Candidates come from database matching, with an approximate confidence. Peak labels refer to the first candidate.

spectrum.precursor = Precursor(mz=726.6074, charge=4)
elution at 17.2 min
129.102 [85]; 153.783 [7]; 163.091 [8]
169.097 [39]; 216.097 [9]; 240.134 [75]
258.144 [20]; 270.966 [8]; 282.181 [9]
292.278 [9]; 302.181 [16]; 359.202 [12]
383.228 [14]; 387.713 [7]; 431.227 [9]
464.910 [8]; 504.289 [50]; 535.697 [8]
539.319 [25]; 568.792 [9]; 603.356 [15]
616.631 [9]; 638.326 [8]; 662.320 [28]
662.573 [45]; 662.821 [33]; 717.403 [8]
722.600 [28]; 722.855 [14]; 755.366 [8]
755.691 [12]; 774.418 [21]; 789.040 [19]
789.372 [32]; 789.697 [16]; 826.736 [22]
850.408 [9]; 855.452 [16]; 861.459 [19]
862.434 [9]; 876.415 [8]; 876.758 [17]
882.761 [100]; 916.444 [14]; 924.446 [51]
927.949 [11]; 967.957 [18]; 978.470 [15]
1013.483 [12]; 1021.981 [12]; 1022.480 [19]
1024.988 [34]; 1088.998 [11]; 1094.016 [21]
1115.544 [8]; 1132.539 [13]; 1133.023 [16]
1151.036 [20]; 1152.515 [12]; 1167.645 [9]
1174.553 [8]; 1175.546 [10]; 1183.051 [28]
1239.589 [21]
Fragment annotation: y4 504.289, y5 603.356, y5 2+ 302.181, y6 717.403, y6 2+ 359.202, y7 774.418, y7 2+ 387.713, y8 861.459, y8 2+ 431.227, y11 2+ 568.792, y17 2+ 924.446, y17 3+ 616.631, y18 2+ 967.957, y19 2+ 1024.988, y20 2+ 1088.998, y21 2+ 1132.539, y21 3+ 755.366, y22 2+ 1183.051, y22 3+ 789.040, y23 2+ 1239.589, y23 3+ 826.736, y24 3+ 850.408, y25 3+ 882.761, y25 4+ 662.320, b2 258.144, b5 539.319, b8 855.452, b17 2+ 927.949, b18 2+ 978.470, b19 2+ 1021.981, b21 2+ 1094.016, b22 2+ 1151.036, y1-H2O 129.102, y22-NH3 2+ 1174.553, b2-H2O 240.134, b3-H2O 2+ 169.097, b19-NH3 2+ 1013.483, SQ internal 216.097, PAI internal 282.181, PAIT internal 383.228, y25 4+ isotope 662.573, y25 4+ 2nd isotope 662.821, y22 3+ isotope 789.372, b19 2+ isotope 1022.480
Leading candidate: KEPAITSQNSPEAREESTSSGNVSNRK
Confidence: almost certain
Modifications: none; Formula: C116H195N39O48; Theoretical neutral mass: 2902.4017 Da; Bond coverage: 17 of 26; Neutral mass: 2902.400 Da

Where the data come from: The sample was taken from Homo sapiens. Proteins were cut into peptides with trypsin. Method used for fragmentation: HCD.